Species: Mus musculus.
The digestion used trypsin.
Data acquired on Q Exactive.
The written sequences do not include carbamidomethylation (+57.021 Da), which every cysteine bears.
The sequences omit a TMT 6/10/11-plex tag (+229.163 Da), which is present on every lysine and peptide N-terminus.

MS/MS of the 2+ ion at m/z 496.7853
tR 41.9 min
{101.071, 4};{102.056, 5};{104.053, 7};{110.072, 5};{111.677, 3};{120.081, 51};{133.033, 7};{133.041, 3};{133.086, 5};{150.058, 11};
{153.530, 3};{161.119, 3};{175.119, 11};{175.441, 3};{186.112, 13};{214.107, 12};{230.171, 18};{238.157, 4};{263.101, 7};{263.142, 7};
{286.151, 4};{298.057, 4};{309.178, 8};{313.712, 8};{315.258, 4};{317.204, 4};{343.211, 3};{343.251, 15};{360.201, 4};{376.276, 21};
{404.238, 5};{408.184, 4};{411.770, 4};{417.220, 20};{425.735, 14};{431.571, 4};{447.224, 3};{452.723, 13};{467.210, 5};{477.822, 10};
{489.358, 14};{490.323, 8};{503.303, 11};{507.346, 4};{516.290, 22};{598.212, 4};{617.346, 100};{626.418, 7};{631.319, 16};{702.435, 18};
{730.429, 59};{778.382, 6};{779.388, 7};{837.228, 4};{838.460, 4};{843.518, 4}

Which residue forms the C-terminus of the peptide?
Methionine [M].

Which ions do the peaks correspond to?
imm(M) = 104.05, y1 = 150.06, whole tag = 230.17, y2 = 263.14, b1 = 317.20, b2 = 404.24, b3 = 503.30, b4 = 617.35, a5 = 702.44, b5 = 730.43, b6 = 843.52

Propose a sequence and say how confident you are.
SSVNLLM
Probability correct: 0.98

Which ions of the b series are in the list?
b1, b2, b3, b4, b5 and b6.

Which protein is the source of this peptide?
Calcium-dependent secretion activator 1 (Cadps, Q80TJ1), residues 343 to 349.